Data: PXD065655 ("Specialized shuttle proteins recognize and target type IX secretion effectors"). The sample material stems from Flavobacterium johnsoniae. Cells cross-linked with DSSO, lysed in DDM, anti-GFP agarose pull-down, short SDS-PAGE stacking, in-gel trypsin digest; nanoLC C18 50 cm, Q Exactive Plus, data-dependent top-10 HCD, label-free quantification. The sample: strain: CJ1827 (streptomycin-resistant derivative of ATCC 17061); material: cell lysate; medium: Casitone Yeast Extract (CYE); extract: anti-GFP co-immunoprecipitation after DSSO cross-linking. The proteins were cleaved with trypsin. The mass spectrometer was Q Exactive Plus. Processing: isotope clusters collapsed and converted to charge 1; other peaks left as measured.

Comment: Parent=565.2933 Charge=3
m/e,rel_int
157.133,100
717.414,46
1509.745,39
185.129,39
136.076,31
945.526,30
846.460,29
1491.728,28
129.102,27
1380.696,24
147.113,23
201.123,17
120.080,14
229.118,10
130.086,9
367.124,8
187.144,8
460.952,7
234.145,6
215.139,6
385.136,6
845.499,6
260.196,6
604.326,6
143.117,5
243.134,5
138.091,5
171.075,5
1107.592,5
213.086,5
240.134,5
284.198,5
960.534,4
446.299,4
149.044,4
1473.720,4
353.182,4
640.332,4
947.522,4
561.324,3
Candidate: AIETD(+57.02)FDKINETLK
Match probability: 0.80
Competing matches: AIE(+57.02)TDFDKINETLK (prob. 0.10)
Observed mass: 1692.858 Da
Peak annotations (first sequence):
ion	m/z
immonium F	120.080
y(1)-H2O	129.102
y(1)-NH3	130.086
y(1)	147.113
a(2)	157.133
b(2)	185.129
internal TL-CO	187.144
internal TL	215.139
internal IE	243.134
y(2)	260.196
y(5)	604.326
y(10)++	640.332
y(6)	717.414
y(7)	845.499
y(8)	960.534
y(9)	1107.592
y(11)	1380.696
y(12)-H2O	1491.728
y(12)	1509.745